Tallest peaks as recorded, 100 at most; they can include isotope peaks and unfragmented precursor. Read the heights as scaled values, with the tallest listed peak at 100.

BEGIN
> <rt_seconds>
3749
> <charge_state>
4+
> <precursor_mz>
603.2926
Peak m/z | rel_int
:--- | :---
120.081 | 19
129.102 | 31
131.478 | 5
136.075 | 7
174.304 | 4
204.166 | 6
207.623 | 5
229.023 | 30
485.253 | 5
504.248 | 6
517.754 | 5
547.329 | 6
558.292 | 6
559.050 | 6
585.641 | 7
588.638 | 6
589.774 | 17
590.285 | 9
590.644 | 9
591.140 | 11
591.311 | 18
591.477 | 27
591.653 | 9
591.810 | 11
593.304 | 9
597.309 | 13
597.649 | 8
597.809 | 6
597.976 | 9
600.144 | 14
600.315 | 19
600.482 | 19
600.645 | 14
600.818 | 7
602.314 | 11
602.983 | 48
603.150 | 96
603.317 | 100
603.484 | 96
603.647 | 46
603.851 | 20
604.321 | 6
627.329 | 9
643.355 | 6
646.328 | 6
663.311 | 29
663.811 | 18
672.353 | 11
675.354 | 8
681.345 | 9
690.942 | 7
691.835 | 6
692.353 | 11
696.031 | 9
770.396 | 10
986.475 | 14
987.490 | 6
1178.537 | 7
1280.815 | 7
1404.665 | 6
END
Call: KGSLESPATDVFGSTEEGEKRW
Chance of being right: 90%
Other candidates: none found
PTMs: none
Calculated mass: 2409.1448 Da
Backbone bonds with an ion: 6 of 21
Stretches of unproven order: K1-A8, T9-D10, G13-S14, T15-E17, G18-W22
Identified fragments:
120.081  immonium F
517.754  y8++
589.774  y10++
600.315  y4-H2O
663.311  y11++
663.811  y11++ iso1
675.354  y5
681.345  b7-H2O
770.396  b8
986.475  b10
1178.537  y10

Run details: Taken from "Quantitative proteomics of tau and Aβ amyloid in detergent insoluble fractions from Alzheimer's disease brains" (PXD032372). Sample species: Homo sapiens. Sample conditions: material: frontal cortex; clinical group: Alzheimer's disease. Digested with Lys-N. The instrument was Orbitrap Eclipse, and the fragmentation method was HCD.